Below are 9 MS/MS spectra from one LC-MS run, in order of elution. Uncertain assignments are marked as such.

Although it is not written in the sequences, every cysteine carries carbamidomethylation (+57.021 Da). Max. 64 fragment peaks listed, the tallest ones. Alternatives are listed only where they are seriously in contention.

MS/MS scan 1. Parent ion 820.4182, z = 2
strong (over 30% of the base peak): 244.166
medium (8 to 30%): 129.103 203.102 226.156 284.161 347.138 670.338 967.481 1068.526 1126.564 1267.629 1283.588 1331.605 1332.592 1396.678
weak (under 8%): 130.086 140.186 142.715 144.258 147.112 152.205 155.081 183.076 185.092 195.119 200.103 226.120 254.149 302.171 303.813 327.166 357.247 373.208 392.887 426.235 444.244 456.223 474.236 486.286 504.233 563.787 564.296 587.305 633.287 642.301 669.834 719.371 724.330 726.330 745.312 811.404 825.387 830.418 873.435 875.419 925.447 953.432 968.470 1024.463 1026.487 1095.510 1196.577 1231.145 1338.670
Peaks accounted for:
- y1 +K, 147.112
- y2 +P, 244.166
- y3 +I, 357.247
- y4 +E, 486.286
- y7 +DTQ, 830.418
- y8 +H, 967.481
- y9 +T, 1068.526
- y10 +Q, 1196.577
- y11 +A, 1267.629
- y12 +A, 1338.670
- y12^2, 669.834
- y13^2 +V, 719.371
- b2 +TT, 203.102
- b3 +V, 302.171
- b4 +A, 373.208
- b5 +A, 444.244
- b9, 925.447
- b10 +T, 1026.487
- b12 +QE, 1283.588
- b12^2, 642.301
- b13 +I, 1396.678
- y1-18, 129.103
- y1-17, 130.086
- y2-18, 226.156
- b2-18, 185.092
- b3-18, 284.161
- b5-18, 426.235
- b12-18^2, 633.287
- parent-18^2, 811.404
- int(AQ), 200.103
Candidate: TTVAAQTHDTQEIPK - almost certain
Molecular formula: C69H114N20O26
Calculated monoisotopic mass: 1638.8213 Da
Intensity explained: 70%
Bonds covered: 13 of 14
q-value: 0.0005
Taxon: Psylliodes chrysocephalus
Measured neutral mass: 1638.822 Da

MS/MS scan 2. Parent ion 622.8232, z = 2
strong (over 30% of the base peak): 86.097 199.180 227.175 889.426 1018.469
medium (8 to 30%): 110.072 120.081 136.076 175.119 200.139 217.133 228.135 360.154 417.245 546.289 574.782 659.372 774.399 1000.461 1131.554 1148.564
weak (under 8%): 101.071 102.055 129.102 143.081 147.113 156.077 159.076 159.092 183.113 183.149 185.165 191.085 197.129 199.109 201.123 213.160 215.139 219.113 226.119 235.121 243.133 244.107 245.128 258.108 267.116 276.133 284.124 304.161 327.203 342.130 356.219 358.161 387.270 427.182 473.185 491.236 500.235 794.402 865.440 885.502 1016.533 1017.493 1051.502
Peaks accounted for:
- y1 +R, 175.119
- y2 +E, 304.161
- y3 +I, 417.245
- y4 +E, 546.289
- y5 +L, 659.372
- y6 +D, 774.399
- y7 +D, 889.426
- y8 +Q[+0.9840], 1018.469
- y9 +L, 1131.554
- b2 +LL, 227.175
- b3 +Q[+0.9840], 356.219
- y8-18, 1000.461
- a2, 199.180
- int(LQ[+0.9840]-28), 215.139
- int(LQ[+0.9840]), 243.133
- int(LQ[+0.9840]D), 358.161
- int(LQ[+0.9840]DD), 473.185
- immonium L/I, 86.097
- immonium E, 102.055
Candidate: LLQ[+0.9840]DDLEIER - almost certain
Molecular formula: C53H89N13O21
Calculated monoisotopic mass: 1243.6296 Da
Intensity explained: 65%
Bonds covered: 9 of 9
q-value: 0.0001
Taxon: Psylliodes chrysocephalus
Measured neutral mass: 1243.632 Da

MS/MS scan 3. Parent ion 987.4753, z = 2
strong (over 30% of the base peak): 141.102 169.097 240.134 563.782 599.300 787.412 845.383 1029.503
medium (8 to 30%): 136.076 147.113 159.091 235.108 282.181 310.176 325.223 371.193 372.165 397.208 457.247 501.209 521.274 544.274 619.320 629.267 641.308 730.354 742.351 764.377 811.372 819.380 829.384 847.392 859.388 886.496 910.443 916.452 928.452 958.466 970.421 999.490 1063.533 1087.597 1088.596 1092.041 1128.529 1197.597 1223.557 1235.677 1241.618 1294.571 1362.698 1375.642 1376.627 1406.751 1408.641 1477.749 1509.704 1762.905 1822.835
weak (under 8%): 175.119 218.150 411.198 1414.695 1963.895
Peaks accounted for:
- y1 +K, 147.113
- y2 +A, 218.150
- y10, 1087.597
- y14, 1477.749
- b2 +YA, 235.108
- immonium Y, 136.076
- y10 13C, 1088.596
Candidate: YATCAGN[+0.9840]FGEVTEQIIAK isolated at M+1 - less likely; YATCAGNFGEVTEQ[+0.9840]IIAK isolated at M+1 - less likely
Measured neutral mass: 1972.936 Da (M+1 peak)

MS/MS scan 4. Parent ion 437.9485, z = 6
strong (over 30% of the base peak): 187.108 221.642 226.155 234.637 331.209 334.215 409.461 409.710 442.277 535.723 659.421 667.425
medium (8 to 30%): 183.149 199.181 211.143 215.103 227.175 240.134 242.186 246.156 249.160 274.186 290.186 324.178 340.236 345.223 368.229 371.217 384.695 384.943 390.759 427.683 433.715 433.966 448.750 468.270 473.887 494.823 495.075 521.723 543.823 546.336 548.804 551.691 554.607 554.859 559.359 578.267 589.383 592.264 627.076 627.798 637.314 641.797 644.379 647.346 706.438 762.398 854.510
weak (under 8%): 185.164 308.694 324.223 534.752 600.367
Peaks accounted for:
- y2 +AR, 246.156
- y3 +V, 345.223
- y4 +P, 442.277
- y4^2, 221.642
- y6 +PK, 667.425
- y6^2, 334.215
- y7^2 +I, 390.759
- y12^2, 706.438
- y14^3 +LK, 551.691
- y15^3 +L, 589.383
- y16^3 +L, 627.076
- y17^3 +P, 659.421
- b6, 644.379
- b7^2 +P, 371.217
- b8 +L, 854.510
- a2, 249.160
- int(PAA), 240.134
- int(KPAA), 368.229
Candidate: YIKPAAPLLLKYLKQVIPKPVAR isolated at M+3 - highly likely
Molecular formula: C128H215N31O27
Calculated monoisotopic mass: 2618.6404 Da
Intensity explained: 33%
Bonds covered: 10 of 22
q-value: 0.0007
Taxon: Psylliodes chrysocephalus
Measured neutral mass: 2621.647 Da (M+3 peak)

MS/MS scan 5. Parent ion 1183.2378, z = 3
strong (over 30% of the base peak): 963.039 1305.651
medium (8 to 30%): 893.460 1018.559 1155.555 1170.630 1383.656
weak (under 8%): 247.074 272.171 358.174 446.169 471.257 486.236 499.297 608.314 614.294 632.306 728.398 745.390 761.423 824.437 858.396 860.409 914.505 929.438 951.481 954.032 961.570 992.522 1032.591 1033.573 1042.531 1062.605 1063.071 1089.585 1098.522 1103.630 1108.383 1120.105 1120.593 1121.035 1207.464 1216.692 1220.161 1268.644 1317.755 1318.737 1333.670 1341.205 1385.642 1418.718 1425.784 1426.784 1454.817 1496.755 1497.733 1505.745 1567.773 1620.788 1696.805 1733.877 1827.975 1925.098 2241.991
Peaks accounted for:
- y2 +PR, 272.171
- y5 +GGL, 499.297
- y7 +YV, 761.423
- y10 +ASL, 1032.591
- y11 +A, 1103.630
- y12 +L, 1216.692
- y13 +T, 1317.755
- y14 +H, 1454.817
- y17 +PYI, 1827.975
- y17^2, 914.505
- y18 +P, 1925.098
- y18^2, 963.039
- y21^2 +DAQ, 1120.105
- y22^2 +T, 1170.630
- y23^2 +V, 1220.161
- y25^2 +NQ, 1341.205
- b2 +MD, 247.074
- b9, 1108.383
- b10 +V, 1207.464
- y18-18^2, 954.032
- y19-17^2, 1018.559
- int(PPY), 358.174
- int(PPYI), 471.257
- int(QPPY), 486.236
Candidate: MDIDDM[+15.9949]ENQVTDAQPPYIHTLAASLYVGGLPR isolated at M+1 - highly likely
Molecular formula: C154H240N40O52S2
Calculated monoisotopic mass: 3545.6807 Da
Intensity explained: 47%
Bonds covered: 15 of 31
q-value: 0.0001
Taxon: Psylliodes chrysocephalus
Measured neutral mass: 3546.692 Da (M+1 peak)

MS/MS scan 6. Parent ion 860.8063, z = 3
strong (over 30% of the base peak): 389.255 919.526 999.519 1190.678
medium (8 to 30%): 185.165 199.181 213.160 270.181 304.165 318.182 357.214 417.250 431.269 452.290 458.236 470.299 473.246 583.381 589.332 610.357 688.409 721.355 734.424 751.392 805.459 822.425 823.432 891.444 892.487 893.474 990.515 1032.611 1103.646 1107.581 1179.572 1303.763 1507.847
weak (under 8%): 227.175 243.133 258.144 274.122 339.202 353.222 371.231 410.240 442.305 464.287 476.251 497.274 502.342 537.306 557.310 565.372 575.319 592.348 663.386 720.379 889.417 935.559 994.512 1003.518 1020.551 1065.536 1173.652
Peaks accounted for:
- y4, 464.287
- y5 +Q, 592.348
- y6 +A, 663.386
- y7 +A, 734.424
- y8 +A, 805.459
- y9 +S, 892.487
- y10 +Q, 1020.551
- y11 +S, 1107.581
- y17^2, 823.432
- y21^2, 999.519
- b3 +IGS, 258.144
- b4 +L, 371.231
- b5 +V, 470.299
- b6 +L, 583.381
- b10, 935.559
- b11 +P, 1032.611
- y5-17, 575.319
- y10-17, 1003.518
- y21-18^2, 990.515
- b4-18, 353.222
- b5-18, 452.290
- b6-18, 565.372
- a5, 442.305
- int(FGL), 318.182
- int(GSLV), 357.214
Candidate: IGSLVLPPGTPVGN[+0.9840]GLSQSAAAQFGLK - highly likely
Molecular formula: C116H190N30O36
Calculated monoisotopic mass: 2579.3959 Da
Intensity explained: 34%
Bonds covered: 14 of 26
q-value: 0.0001
Taxon: Psylliodes chrysocephalus
Measured neutral mass: 2579.397 Da

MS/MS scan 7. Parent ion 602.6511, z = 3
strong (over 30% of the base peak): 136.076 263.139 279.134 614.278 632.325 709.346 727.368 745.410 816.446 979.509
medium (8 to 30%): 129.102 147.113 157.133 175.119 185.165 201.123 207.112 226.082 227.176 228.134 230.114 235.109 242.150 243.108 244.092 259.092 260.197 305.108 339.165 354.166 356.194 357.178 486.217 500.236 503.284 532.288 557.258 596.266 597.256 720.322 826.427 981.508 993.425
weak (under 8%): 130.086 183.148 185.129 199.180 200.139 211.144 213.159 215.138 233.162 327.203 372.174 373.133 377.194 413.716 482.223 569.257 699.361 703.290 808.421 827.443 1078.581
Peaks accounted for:
- y1 +K, 147.113
- y2 +I, 260.197
- y4 +NE, 503.284
- y5 +E, 632.325
- y6 +I, 745.410
- y7 +A, 816.446
- y8 +Y, 979.509
- y9 +V, 1078.581
- b2 +EE, 259.092
- b3 +I, 372.174
- b4 +Q, 500.236
- b5 +N, 614.278
- b6 +L, 727.368
- b7 +V, 826.427
- y1-18, 129.102
- y1-17, 130.086
- b3-18, 354.166
- b4-18, 482.223
- b5-18, 596.266
- b5-17, 597.256
- b6-18, 709.346
- b7-18, 808.421
- int(AI-28), 157.133
- int(AI), 185.129
- int(LV-28), 185.165
- int(NL-28), 200.139
- int(YA-28), 207.112
- int(LV), 213.159
- int(EN-18), 226.082
- int(NL), 228.134
- int(YA), 235.109
- int(IQ), 242.150
- int(QN), 243.108
- int(EN), 244.092
- int(VY), 263.139
- int(NLV), 327.203
- int(IEN-18), 339.165
- int(IQN), 356.194
- int(IEN), 357.178
- int(ENE), 373.133
- int(IENE), 486.217
- immonium Y, 136.076
Candidate: EEIQNLVYAIENEIK isolated at M+1 - almost certain
Molecular formula: C80H129N19O28
Calculated monoisotopic mass: 1803.9254 Da
Intensity explained: 78%
Bonds covered: 12 of 14
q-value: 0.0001
Taxon: Psylliodes chrysocephalus
Measured neutral mass: 1804.931 Da (M+1 peak)

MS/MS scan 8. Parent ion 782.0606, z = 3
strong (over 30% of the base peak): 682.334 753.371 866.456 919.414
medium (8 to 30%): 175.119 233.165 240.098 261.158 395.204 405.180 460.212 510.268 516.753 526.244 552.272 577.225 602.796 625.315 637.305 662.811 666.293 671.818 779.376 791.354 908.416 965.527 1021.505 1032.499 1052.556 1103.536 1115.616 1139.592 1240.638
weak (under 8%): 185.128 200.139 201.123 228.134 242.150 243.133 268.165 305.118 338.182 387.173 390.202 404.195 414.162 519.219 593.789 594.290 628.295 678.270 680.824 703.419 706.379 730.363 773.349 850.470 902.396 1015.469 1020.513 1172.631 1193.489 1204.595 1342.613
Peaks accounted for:
- y1 +R, 175.119
- y2 +Y, 338.182
- y3 +G, 395.204
- y4 +M, 526.244
- y5 +V, 625.315
- y6 +G, 682.334
- y7 +A, 753.371
- y8 +L, 866.456
- y9 +V, 965.527
- y10 +S, 1052.556
- y11 +S, 1139.592
- y12 +T, 1240.638
- b4, 414.162
- b5 +Y, 577.225
- b6 +T, 678.270
- b7 +L, 791.354
- b8 +Q, 919.414
- b9 +L, 1032.499
- b10 +A, 1103.536
- b11 +T, 1204.595
- b7-18, 773.349
- b8-17, 902.396
- b9-17, 1015.469
- int(LA), 185.128
- int(AGV), 228.134
- int(LQ), 242.150
Candidate: DPSNYTLQLATSSVLAGVMGYR isolated at M+1 - almost certain
Molecular formula: C102H163N27O34S
Calculated monoisotopic mass: 2342.1576 Da
Intensity explained: 59%
Bonds covered: 18 of 21
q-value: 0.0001
Taxon: Psylliodes chrysocephalus
Measured neutral mass: 2343.160 Da (M+1 peak)

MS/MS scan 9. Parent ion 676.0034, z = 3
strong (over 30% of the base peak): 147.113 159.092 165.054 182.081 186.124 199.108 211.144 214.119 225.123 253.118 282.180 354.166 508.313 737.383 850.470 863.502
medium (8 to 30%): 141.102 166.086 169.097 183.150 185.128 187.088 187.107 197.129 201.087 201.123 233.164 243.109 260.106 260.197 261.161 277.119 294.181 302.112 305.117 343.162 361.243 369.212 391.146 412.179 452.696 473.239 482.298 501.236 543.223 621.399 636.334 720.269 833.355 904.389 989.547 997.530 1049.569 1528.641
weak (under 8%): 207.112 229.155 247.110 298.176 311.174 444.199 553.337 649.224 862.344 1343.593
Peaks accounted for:
- y1 +K, 147.113
- y2 +I, 260.197
- y3 +T, 361.243
- y4 +F, 508.313
- y5 +I, 621.399
- y7 +NQ, 863.502
- y8 +W, 1049.569
- b2 +NV, 214.119
- b3 +E, 343.162
- b7, 862.344
- b4-18, 412.179
- b5-18, 543.223
- a2, 186.124
- immonium W, 159.092
Candidate: NVESMWDIWNQIFTIK isolated at M+2 - almost certain
Molecular formula: C94H138N22O26S
Calculated monoisotopic mass: 2022.9873 Da
Intensity explained: 27%
Bonds covered: 10 of 15
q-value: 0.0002
Taxon: Psylliodes chrysocephalus
Measured neutral mass: 2024.988 Da (M+2 peak)

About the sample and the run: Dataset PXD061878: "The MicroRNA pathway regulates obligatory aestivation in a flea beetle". Sample: Psylliodes chrysocephalus. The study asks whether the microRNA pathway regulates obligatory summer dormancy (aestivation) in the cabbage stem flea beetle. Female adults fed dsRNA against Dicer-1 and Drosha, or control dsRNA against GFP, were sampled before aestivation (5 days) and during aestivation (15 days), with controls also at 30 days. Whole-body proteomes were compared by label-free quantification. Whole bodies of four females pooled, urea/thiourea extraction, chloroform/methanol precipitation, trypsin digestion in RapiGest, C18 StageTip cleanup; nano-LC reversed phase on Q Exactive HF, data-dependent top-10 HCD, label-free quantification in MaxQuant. Sample conditions: material: whole body, adult females (pool of 4). The sample was digested using trypsin. Fragmentation by HCD.